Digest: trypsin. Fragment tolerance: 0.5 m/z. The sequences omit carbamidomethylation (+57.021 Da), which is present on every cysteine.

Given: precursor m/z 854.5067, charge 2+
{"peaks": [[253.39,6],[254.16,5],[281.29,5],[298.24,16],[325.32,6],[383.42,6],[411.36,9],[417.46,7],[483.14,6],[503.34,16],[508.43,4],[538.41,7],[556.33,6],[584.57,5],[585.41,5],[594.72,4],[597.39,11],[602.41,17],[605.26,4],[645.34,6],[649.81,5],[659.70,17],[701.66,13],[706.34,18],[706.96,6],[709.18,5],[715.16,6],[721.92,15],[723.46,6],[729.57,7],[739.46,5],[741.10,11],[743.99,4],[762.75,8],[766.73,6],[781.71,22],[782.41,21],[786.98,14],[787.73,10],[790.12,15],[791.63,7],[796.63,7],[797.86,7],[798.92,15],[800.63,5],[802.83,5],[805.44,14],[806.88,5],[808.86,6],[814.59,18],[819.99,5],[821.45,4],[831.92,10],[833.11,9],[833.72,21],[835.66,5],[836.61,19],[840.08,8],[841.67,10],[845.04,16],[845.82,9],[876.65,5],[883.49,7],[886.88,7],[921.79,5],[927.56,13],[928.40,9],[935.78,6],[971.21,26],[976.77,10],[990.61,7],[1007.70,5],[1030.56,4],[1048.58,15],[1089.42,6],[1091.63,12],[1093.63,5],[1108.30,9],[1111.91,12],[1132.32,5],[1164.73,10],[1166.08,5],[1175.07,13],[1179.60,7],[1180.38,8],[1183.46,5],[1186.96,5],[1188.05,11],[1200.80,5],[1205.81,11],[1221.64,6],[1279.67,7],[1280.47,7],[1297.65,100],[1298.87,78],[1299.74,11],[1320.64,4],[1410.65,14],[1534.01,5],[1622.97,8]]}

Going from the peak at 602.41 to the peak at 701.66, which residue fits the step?
The observed gap, 99.25, agrees with the residue mass of valine (V), 99.07.

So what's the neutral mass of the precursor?
1706.999 Da, the result of (m/z minus 1.00728) times 2.

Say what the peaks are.
503.34 is y(5)+, 602.41 is y(6)+ +V, 701.66 is y(7)+ +V, 814.59 is y(8)+ +L, 927.56 is y(9)+ +I, 1200.80 is y(12)+ +DGT, 1297.65 is y(13)+ +P, 1410.65 is y(14)+ +L, 706.34 is y(14)++, 762.75 is y(15)++ +L, 298.24 is b(3)+ +AIL, 411.36 is b(4)+ +L, 508.43 is b(5)+ +P, 781.71 is b(8)+ +DGT, 1007.70 is b(10)+ +IL, 1205.81 is b(12)+ +VV, 1279.67 is y(13)-H2O+, 876.65 is b(9)-H2O+, 383.42 is a(4)+, 1534.01 is a(16)+, 928.40 is y(9)+ iso1

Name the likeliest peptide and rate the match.
- AILLPDGTILVVNGANK - 0.99

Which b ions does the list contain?
b3, b4, b5, b8, b10 and b12.